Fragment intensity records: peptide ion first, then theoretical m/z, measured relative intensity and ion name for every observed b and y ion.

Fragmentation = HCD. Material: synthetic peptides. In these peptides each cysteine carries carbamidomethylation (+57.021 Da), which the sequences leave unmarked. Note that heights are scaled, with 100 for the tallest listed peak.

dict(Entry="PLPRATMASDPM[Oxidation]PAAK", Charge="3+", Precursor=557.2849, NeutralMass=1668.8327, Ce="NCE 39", ions=[(147.113, 50, "y1"), (211.144, 22, "b2"), (218.150, 22, "y2"), (289.187, 9, "y3"), (315.668, 9, "y6^2"), (384.215, 7, "b7^2"), (386.240, 100, "y4"), (452.216, 4, "y9^2"), (520.763, 8, "b10^2"), (533.275, 5, "y5"), (630.328, 47, "y6"), (636.383, 12, "b6"), (730.355, 7, "y14^2"), (745.355, 4, "y7"), (767.423, 20, "b7"), (832.387, 5, "y8"), (838.460, 6, "b8"), (925.492, 4, "b9"), (1040.519, 15, "b10")])

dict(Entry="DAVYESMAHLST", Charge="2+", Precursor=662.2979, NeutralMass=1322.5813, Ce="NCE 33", ions=[(120.066, 8, "y1"), (187.071, 100, "b2"), (207.098, 6, "y2"), (286.140, 61, "b3"), (449.203, 4, "b4"), (457.241, 31, "y4"), (519.732, 2, "y9^2"), (659.318, 7, "y6"), (746.350, 28, "y7"), (875.393, 26, "y8"), (1004.414, 3, "b9"), (1038.456, 44, "y9"), (1117.498, 2, "b10"), (1137.525, 4, "y10"), (1204.530, 1, "b11")])

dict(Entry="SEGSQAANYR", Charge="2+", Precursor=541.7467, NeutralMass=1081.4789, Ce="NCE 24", ions=[(175.119, 7, "y1"), (217.082, 61, "b2"), (274.103, 19, "b3"), (338.182, 10, "y2"), (361.135, 10, "b4"), (361.683, 6, "y6^2"), (405.199, 4, "y7^2"), (433.709, 11, "y8^2"), (452.225, 20, "y3"), (489.194, 9, "b5"), (498.231, 6, "y9^2"), (523.262, 56, "y4"), (560.231, 8, "b6"), (594.299, 80, "y5"), (631.268, 4, "b7"), (722.358, 34, "y6"), (745.311, 1, "b8"), (809.390, 18, "y7"), (866.411, 100, "y8"), (995.454, 1, "y9")])

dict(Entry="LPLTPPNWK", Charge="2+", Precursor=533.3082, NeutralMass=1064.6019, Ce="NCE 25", ions=[(147.113, 2, "y1"), (211.144, 27, "b2"), (321.174, 5, "y5^2"), (324.228, 8, "b3"), (333.192, 1, "y2"), (371.698, 1, "y6^2"), (425.276, 16, "b4"), (428.240, 1, "y7^2"), (476.766, 100, "y8^2"), (544.288, 2, "y4"), (641.341, 54, "y5"), (733.424, 1, "b7"), (742.388, 32, "y6"), (855.472, 27, "y7"), (919.504, 1, "b8"), (952.525, 9, "y8")])

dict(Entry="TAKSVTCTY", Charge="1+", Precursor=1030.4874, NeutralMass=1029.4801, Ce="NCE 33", ions=[(173.092, 14, "b2"), (301.187, 34, "b3"), (388.219, 100, "b4"), (443.159, 18, "y3"), (487.287, 81, "b5"), (588.335, 40, "b6"), (858.403, 22, "y7")])

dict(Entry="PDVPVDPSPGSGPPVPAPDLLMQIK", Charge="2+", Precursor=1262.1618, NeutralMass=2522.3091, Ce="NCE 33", ions=[(147.113, 5, "y1"), (213.087, 39, "b2"), (260.197, 8, "y2"), (312.155, 94, "b3"), (388.255, 5, "y3"), (409.208, 14, "b4"), (508.277, 12, "b5"), (519.296, 16, "y4"), (623.304, 39, "b6"), (632.380, 6, "y5"), (709.907, 11, "y13^2"), (720.356, 5, "b7"), (745.464, 13, "y6"), (807.388, 15, "b8"), (858.971, 30, "y17^2"), (902.487, 7, "y18^2"), (951.014, 29, "y19^2"), (957.544, 29, "y8"), (1008.527, 4, "y20^2"), (1028.581, 5, "y9"), (1048.495, 5, "b11"), (1105.516, 8, "b12"), (1106.588, 21, "y22^2"), (1125.634, 100, "y10"), (1321.755, 12, "y12"), (1398.690, 18, "b15"), (1418.808, 41, "y13"), (1475.829, 17, "y14"), (1562.861, 7, "y15"), (1716.935, 29, "y17"), (1803.967, 4, "y18"), (1901.020, 20, "y19")])

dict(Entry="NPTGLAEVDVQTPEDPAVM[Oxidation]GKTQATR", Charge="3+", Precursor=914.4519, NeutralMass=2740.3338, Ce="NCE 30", ions=[(175.119, 23, "y1"), (212.103, 47, "b2"), (276.167, 6, "y2"), (313.151, 12, "b3"), (370.172, 21, "b4"), (483.256, 29, "b5"), (554.293, 25, "b6"), (576.310, 21, "y5"), (588.314, 100, "y11^2"), (645.827, 11, "y12^2"), (683.336, 23, "b7"), (758.875, 87, "y14^2"), (761.426, 12, "y7"), (782.404, 24, "b8"), (809.399, 36, "y15^2"), (873.428, 11, "y16^2"), (897.431, 40, "b9"), (908.462, 48, "y8"), (922.962, 30, "y17^2"), (980.476, 53, "y18^2"), (1030.010, 30, "y19^2"), (1094.531, 29, "y20^2"), (1130.050, 40, "y21^2"), (1175.620, 78, "y11"), (1215.103, 22, "y23^2"), (1290.647, 18, "y12"), (1516.742, 46, "y14")])

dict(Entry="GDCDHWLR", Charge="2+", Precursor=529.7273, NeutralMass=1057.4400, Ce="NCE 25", ions=[(173.056, 5, "b2"), (175.119, 24, "y1"), (288.203, 21, "y2"), (306.174, 17, "y4^2"), (333.086, 7, "b3"), (363.688, 2, "y5^2"), (443.703, 100, "y6^2"), (448.113, 5, "b4"), (474.282, 39, "y3"), (501.217, 24, "y7^2"), (585.172, 17, "b5"), (611.341, 32, "y4"), (726.368, 24, "y5"), (771.252, 15, "b6"), (884.336, 14, "b7"), (886.399, 12, "y6")])

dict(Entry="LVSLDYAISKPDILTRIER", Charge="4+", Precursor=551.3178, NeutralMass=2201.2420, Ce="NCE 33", ions=[(175.119, 7, "y1"), (213.160, 20, "b2"), (300.192, 2, "b3"), (450.785, 17, "y7^2"), (480.956, 4, "y12^3"), (504.635, 7, "y13^3"), (556.825, 22, "y9^2"), (558.989, 16, "y14^3"), (597.332, 21, "y15^3"), (620.872, 9, "y10^2"), (635.026, 7, "y16^3"), (664.037, 50, "y17^3"), (664.388, 100, "y11^2"), (697.060, 4, "y18^3"), (720.930, 43, "y12^2"), (756.449, 42, "y13^2"), (837.981, 23, "y14^2"), (895.494, 33, "y15^2"), (952.036, 2, "y16^2")])

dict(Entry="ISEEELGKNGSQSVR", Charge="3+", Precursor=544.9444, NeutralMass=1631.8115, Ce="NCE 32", ions=[(175.119, 5, "y1"), (201.123, 11, "b2"), (274.187, 1, "y2"), (330.166, 1, "b3"), (361.219, 5, "y3"), (438.238, 4, "y8^2"), (466.749, 13, "y9^2"), (489.278, 4, "y4"), (523.291, 16, "y10^2"), (576.310, 3, "y5"), (587.812, 12, "y11^2"), (633.331, 15, "y6"), (652.334, 19, "y12^2"), (701.335, 1, "b6"), (716.855, 32, "y13^2"), (747.374, 27, "y7"), (758.357, 1, "b7"), (760.371, 100, "y14^2"), (875.469, 6, "y8"), (932.491, 28, "y9"), (1045.575, 7, "y10"), (1174.617, 2, "y11")])

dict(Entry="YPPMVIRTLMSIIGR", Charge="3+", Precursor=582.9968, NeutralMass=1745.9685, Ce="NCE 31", ions=[(175.119, 5, "y1"), (232.140, 1, "y2"), (261.123, 7, "b2"), (345.224, 1, "y3"), (458.309, 1, "y4"), (545.341, 1, "y5"), (580.353, 2, "y10^2"), (629.887, 5, "y11^2"), (676.381, 1, "y6"), (695.407, 8, "y12^2"), (743.933, 100, "y13^2"), (758.425, 1, "b13^2"), (789.465, 1, "y7"), (792.460, 5, "y14^2"), (890.513, 1, "y8")])

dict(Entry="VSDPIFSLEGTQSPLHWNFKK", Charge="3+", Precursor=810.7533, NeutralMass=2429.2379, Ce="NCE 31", ions=[(147.113, 12, "y1"), (187.108, 100, "b2"), (275.208, 6, "y2"), (302.135, 20, "b3"), (399.187, 6, "b4"), (422.276, 5, "y3"), (430.232, 3, "y6^2"), (535.301, 4, "y8^2"), (536.319, 11, "y4"), (578.817, 4, "y9^2"), (659.340, 4, "b6"), (693.370, 4, "y11^2"), (721.881, 19, "y12^2"), (722.398, 33, "y5"), (786.402, 24, "y13^2"), (842.944, 20, "y14^2"), (859.456, 12, "b8"), (859.457, 12, "y6"), (886.460, 47, "y15^2"), (959.994, 84, "y16^2"), (1016.536, 22, "y17^2"), (1065.062, 40, "y18^2"), (1069.594, 19, "y8"), (1156.626, 11, "y9"), (1284.685, 4, "y10"), (1385.732, 3, "y11"), (1442.754, 9, "y12"), (1571.795, 5, "b15"), (1571.797, 5, "y13")])